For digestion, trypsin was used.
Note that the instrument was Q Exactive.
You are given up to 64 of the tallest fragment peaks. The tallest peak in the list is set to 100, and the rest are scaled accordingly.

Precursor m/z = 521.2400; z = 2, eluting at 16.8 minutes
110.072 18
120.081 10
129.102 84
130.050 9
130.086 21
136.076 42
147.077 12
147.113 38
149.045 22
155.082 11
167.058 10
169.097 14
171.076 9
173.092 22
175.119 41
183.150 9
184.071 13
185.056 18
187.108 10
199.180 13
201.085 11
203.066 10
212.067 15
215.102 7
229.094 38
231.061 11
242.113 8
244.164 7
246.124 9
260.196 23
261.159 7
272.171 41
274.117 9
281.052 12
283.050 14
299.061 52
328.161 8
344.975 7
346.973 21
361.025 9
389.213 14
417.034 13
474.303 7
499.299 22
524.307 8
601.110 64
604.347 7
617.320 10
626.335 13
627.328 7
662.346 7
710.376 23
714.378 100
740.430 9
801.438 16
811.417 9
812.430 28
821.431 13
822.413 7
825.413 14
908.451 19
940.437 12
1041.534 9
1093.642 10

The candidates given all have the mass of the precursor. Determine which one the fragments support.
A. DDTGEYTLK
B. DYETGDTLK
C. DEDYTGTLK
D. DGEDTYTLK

DDTGEYTLK (A).

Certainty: very strong
Annotation: 147.113 y1, 260.196 y2, 524.307 y4, 710.376 y6, 811.417 y7, 231.061 b2, 129.102 y1-H2O, 130.086 y1-NH3, 203.066 a2, 136.076 imm Y